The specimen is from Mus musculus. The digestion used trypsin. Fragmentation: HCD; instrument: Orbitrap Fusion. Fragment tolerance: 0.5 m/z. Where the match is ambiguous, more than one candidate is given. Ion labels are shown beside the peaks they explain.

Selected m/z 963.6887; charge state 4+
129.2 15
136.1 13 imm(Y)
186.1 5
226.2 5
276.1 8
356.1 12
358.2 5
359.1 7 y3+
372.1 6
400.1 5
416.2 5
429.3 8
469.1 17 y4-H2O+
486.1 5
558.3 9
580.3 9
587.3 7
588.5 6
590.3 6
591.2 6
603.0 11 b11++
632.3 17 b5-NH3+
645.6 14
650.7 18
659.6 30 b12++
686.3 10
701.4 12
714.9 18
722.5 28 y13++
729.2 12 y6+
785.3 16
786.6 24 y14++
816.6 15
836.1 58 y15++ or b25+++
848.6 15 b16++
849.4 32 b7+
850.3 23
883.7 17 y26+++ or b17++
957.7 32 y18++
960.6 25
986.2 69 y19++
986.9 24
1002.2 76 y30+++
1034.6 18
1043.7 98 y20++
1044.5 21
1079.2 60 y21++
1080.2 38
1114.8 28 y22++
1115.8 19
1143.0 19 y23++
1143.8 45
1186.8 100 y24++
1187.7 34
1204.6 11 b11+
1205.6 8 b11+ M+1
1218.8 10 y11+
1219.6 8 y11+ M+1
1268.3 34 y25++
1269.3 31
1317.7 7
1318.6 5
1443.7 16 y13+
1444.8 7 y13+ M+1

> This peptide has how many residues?
37 residues long.

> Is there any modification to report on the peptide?
No.

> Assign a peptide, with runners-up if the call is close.
YKNNEAEPSGNLYSGAADGGADVKPQSGDTENQQSPR (almost certain, 99%)